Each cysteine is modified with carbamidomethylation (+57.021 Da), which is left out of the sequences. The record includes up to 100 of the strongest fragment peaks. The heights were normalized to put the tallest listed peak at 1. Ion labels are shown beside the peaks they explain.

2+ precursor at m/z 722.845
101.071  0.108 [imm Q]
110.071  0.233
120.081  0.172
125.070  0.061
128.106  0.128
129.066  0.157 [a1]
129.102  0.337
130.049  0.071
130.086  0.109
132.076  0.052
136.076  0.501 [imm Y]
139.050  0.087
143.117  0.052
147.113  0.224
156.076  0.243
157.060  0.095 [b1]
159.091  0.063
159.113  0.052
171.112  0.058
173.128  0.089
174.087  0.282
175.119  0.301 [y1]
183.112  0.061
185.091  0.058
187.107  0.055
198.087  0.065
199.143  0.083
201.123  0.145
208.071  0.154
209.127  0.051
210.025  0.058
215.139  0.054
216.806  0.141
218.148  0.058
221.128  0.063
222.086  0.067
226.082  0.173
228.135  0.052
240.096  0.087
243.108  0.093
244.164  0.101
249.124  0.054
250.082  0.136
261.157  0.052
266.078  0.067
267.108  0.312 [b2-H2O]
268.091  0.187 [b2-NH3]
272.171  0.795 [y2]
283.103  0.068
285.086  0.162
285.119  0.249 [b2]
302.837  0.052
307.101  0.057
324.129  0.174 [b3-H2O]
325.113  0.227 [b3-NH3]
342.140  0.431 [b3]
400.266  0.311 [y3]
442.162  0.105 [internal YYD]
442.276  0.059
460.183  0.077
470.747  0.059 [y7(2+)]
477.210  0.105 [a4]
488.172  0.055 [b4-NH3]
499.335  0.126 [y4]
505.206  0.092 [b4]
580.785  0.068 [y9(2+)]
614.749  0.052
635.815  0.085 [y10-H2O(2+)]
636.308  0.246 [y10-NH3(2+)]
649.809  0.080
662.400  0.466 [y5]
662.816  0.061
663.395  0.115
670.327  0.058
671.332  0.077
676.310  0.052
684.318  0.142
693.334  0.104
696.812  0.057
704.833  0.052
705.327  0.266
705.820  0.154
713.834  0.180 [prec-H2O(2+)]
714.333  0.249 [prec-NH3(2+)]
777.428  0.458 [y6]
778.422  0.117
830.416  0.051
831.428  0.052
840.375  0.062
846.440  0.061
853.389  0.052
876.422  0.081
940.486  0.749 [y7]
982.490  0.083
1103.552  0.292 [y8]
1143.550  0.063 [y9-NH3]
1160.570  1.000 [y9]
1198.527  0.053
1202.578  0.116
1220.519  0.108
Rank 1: [Acetyl]-NQGYYDYVKPR (confidence 70%)
Precursor neutral mass: 1443.675 Da

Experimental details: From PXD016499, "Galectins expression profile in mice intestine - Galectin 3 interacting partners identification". Sample organism: Mus musculus. Recorded for this sample: strain: C57BL/6; material: jejunum enterocytes. For digestion, trypsin was used. Fragmentation was done with HCD.